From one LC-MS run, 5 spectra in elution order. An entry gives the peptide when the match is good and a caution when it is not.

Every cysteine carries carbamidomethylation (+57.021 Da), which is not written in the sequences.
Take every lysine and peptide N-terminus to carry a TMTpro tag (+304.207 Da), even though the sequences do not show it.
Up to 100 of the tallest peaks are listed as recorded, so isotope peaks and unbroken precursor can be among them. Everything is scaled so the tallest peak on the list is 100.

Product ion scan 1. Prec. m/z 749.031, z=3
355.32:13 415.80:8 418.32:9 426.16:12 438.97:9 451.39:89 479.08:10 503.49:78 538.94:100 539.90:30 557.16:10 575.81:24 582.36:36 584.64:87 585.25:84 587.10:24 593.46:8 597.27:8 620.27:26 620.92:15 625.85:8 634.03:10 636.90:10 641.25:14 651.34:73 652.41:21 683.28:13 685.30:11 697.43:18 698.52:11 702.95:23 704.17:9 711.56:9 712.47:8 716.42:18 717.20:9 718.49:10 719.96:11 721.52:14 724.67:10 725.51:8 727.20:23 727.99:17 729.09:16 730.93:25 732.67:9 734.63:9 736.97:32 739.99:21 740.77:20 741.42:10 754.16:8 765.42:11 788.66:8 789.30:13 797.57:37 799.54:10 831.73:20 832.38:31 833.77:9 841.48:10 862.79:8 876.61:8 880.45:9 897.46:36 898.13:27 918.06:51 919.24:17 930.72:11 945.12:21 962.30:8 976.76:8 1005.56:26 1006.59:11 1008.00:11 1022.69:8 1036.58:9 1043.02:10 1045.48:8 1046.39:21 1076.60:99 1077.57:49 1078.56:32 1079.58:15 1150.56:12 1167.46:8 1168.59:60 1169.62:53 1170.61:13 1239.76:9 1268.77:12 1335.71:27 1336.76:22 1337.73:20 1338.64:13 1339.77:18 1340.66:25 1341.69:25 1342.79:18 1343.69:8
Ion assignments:
451.39: y1
582.36: y2
697.43: y3
841.48: y5
1168.59: y8
584.64: y8²⁺
620.27: y9²⁺
797.57: y12²⁺
862.79: y13²⁺
651.34: b3
876.61: b5
1005.56: b6
1076.60: b7
538.94: b7²⁺
897.46: b14²⁺
736.97: b11-H2O²⁺
652.41: b3 iso1
698.52: y3 iso1
1006.59: b6 iso1
1077.57: b7 iso1
1169.62: y8 iso1
Candidates:
- SQMPQEAPDDSGDMK with an M+1 precursor | very strong, 99%

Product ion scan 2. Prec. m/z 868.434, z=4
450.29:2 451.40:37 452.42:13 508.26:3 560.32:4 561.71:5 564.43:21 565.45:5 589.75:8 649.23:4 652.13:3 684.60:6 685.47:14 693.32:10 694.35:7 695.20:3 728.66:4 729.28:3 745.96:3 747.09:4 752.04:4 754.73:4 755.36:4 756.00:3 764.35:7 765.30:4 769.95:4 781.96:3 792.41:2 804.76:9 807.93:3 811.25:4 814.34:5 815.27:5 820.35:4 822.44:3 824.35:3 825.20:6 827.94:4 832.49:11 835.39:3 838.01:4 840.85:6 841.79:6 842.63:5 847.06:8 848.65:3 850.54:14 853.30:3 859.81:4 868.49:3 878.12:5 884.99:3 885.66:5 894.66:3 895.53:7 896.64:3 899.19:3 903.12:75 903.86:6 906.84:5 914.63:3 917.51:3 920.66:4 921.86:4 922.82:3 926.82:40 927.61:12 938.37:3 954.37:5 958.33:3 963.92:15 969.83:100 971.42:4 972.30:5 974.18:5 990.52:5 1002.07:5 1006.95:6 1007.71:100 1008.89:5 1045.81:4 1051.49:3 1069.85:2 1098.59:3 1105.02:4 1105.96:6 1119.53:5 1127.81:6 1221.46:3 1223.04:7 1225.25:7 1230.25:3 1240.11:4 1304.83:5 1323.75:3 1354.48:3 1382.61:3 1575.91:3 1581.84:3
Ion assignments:
451.40: y1
564.43: y2
693.32: y3
1007.71: y15²⁺
822.44: b6
963.92: y14-NH3²⁺ or y14-H2O²⁺
452.42: y1 iso1
565.45: y2 iso1
Candidates:
- SSQASGMSEQASATCPPRDPEQVAELK with an M+1 precursor | strong, 85%

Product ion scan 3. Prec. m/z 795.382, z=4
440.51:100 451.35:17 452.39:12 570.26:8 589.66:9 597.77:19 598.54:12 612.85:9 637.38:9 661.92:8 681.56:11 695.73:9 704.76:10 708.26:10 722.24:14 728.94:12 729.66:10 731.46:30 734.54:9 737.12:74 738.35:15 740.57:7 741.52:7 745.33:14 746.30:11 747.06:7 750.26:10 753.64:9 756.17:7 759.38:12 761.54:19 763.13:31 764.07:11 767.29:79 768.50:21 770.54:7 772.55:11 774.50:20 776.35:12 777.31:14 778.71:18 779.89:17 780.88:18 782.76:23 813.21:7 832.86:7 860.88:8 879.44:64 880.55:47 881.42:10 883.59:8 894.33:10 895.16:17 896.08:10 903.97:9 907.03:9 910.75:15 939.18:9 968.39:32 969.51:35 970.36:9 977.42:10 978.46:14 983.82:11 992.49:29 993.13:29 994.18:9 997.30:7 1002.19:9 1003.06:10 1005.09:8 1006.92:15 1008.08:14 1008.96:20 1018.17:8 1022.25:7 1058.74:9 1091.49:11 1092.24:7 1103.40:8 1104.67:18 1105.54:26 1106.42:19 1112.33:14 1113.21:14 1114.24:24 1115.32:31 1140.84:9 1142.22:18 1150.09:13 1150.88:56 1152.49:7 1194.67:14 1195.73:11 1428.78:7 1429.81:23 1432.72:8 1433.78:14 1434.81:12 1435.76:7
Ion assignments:
451.35: y1
879.44: y5
440.51: y5²⁺
978.46: y6
894.33: y13²⁺
992.49: y15²⁺
1105.54: y17²⁺
968.39: b6
1194.67: b8
1150.09: b18²⁺
1428.78: y10-NH3
1195.73: b8 iso1
Candidates:
- FTDEGNPEPVNNNGYSCVPSDEK with an M+1 precursor | strong, 90%
- FTDEGNPEPVNNN(deam)GYSCVPSDEK | very weak, 5%
The 1 Da shift has two readings: isotope or deamidation.

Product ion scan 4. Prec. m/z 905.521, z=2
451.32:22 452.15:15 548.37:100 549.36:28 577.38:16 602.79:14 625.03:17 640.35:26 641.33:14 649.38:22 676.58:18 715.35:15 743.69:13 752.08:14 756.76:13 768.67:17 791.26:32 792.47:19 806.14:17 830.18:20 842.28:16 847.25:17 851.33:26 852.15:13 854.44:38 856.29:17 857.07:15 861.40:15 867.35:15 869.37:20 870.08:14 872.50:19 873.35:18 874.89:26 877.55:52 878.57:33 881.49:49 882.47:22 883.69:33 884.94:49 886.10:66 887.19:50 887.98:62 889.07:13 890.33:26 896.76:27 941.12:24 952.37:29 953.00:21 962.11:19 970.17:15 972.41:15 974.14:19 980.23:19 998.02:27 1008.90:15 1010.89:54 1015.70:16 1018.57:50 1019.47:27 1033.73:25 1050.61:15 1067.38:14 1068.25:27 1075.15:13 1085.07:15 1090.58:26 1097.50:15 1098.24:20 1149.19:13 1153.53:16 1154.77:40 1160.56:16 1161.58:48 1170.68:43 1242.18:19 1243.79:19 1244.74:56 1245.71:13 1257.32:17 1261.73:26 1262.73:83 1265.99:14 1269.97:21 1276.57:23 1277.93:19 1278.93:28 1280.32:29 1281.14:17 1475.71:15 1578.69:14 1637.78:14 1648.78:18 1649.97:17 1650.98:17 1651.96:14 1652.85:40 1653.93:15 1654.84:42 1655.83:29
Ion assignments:
451.32: y1
548.37: y2
649.38: y3
791.26: y5
640.35: b3
890.33: b5
1018.57: b6
1160.56: b8
1261.73: b9
872.50: b5-H2O
549.36: y2 iso1
641.33: b3 iso1
1019.47: b6 iso1
Candidates:
- FGMHLQAATPK with an M+1 precursor | weak, 45%
- FGMHLQ(deam)AATPK | very weak, 5%
The 1 Da shift has two readings: isotope or deamidation.

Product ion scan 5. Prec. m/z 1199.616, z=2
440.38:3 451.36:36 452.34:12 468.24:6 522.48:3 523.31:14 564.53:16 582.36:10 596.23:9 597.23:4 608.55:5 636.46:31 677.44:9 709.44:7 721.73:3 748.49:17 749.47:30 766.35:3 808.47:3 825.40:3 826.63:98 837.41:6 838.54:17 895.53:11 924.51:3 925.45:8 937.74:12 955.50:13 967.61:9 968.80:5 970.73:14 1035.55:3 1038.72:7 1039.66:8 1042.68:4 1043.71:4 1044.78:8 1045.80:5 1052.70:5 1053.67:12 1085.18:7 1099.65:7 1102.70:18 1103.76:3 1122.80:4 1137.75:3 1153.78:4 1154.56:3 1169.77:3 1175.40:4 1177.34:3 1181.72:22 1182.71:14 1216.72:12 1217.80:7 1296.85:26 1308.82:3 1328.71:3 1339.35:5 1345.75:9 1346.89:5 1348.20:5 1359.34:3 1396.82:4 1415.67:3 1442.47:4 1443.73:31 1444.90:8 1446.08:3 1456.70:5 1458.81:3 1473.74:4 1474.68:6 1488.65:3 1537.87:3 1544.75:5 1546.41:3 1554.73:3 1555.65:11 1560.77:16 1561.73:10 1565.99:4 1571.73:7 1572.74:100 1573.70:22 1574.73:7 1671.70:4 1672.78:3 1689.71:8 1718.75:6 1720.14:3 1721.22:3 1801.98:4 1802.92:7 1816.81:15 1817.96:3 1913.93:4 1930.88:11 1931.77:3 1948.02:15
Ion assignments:
451.36: y1
582.36: y2
826.63: y4
955.50: y5
1102.70: y6
1216.72: y7
1345.75: y8
1473.74: y9
1560.77: y10
1802.92: y12
468.24: b1
596.23: b2
709.44: b3
838.54: b4
925.45: b5
1053.67: b6
1182.71: b7
1296.85: b8
1443.73: b9
1572.74: b10
1816.81: b12
1948.02: b13
808.47: y4-H2O
1328.71: y8-NH3
1456.70: y9-NH3
1913.93: y13-NH3
1035.55: b6-H2O
1554.73: b10-H2O
440.38: a1
1930.88: y13 or b13-NH3
452.34: y1 iso1
597.23: b2 iso1
1103.76: y6 iso1
1217.80: y7 iso1
1346.89: y8 iso1
1444.90: b9 iso1
1561.73: y10 iso1
1573.70: b10 iso1
1817.96: b12 iso1
Candidates:
- YQLQ(deam)SQENFEPFMK | very weak, 35%
- YQLQSQ(deam)ENFEPFMK | very weak, 35%
- YQLQSQEN(deam)FEPFMK | very weak, 25%
The site of the modification is ambiguous.

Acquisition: Sample organism: Mus musculus. Mouse liver proteins digested with trypsin, peptides labelled with TMTpro 16-plex, pooled 1:1 across channels, C18 SPE; Orbitrap Eclipse LC-MS with hrMS2, SPS-MS3 or RTS-MS3 acquisition, with or without FAIMS. Experimental condition: material: liver; mixed channels: liver from 8 mouse strains (129S1/SvImJ, A/J, C57BL/6J, CAST/EiJ, NOD/ShiLtJ, NZO/HlLtJ, PWK/PhJ, WSB/EiJ). Protease for the digest: trypsin. Instrument used: Orbitrap Eclipse. Fragmentation used: CID. Fragments were measured at unit resolution, so match them within 0.5 m/z.